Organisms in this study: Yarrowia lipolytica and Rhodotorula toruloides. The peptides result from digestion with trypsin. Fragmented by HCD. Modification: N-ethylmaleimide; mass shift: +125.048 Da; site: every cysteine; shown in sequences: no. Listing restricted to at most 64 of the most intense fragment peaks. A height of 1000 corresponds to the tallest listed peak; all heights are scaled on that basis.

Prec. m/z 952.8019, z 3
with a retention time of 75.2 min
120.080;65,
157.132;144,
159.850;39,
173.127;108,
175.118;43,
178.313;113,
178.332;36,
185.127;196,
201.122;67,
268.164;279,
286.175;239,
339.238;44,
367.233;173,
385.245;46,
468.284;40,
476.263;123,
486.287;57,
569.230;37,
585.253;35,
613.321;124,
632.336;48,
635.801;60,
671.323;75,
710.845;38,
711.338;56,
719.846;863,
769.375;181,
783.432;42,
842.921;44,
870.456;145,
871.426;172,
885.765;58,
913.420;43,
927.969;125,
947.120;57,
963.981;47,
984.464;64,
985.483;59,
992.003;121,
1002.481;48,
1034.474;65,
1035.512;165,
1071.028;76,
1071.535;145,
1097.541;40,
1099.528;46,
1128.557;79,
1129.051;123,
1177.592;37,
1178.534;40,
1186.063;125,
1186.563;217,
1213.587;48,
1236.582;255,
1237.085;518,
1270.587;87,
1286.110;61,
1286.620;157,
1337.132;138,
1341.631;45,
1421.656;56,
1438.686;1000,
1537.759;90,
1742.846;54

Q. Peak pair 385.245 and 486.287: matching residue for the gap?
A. For a gap of 101.042, the match is threonine (T), with residue mass 101.048.

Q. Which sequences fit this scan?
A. ALTVTDDASGALGFVPAGNNDSAVHGLMR
Match probability: 0.99

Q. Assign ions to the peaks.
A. 120.080 (imm F), 157.132 (a_2), 173.127 (TV-CO internal), 175.118 (y_1), 185.127 (b_2), 201.122 (TV internal), 268.164 (b_3-H2O), 286.175 (b_3), 367.233 (b_4-H2O), 385.245 (b_4), 468.284 (b_5-H2O), 476.263 (y_4), 486.287 (b_5), 569.230 (PAGNND internal), 613.321 (y_5), 635.801 (y_12²⁺), 671.323 (y_13²⁺), 710.845 (y_14-H2O²⁺), 711.338 (y_14-NH3²⁺), 719.846 (y_14²⁺), 769.375 (y_15²⁺), 783.432 (y_7), 842.921 (y_16²⁺), 870.456 (y_8), 871.426 (y_17²⁺), 913.420 (b_10-H2O), 927.969 (y_18²⁺), 947.120 (parent-NH3³⁺), 984.464 (b_11-H2O), 985.483 (y_9), 992.003 (y_20²⁺), 1002.481 (b_11), 1035.512 (y_21²⁺), 1071.028 (y_22²⁺), 1071.535 (y_22²⁺ isotope), 1097.541 (b_12-H2O), 1099.528 (y_10), 1128.557 (y_23²⁺), 1129.051 (y_23²⁺ isotope), 1186.063 (y_24²⁺), 1186.563 (y_24²⁺ isotope), 1213.587 (y_11), 1236.582 (y_25²⁺), 1237.085 (y_25²⁺ isotope), 1270.587 (y_12), 1286.110 (y_26²⁺), 1286.620 (y_26²⁺ isotope), 1341.631 (y_13), 1421.656 (y_14-NH3), 1438.686 (y_14), 1537.759 (y_15)

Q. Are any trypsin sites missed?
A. Missed sites: 0.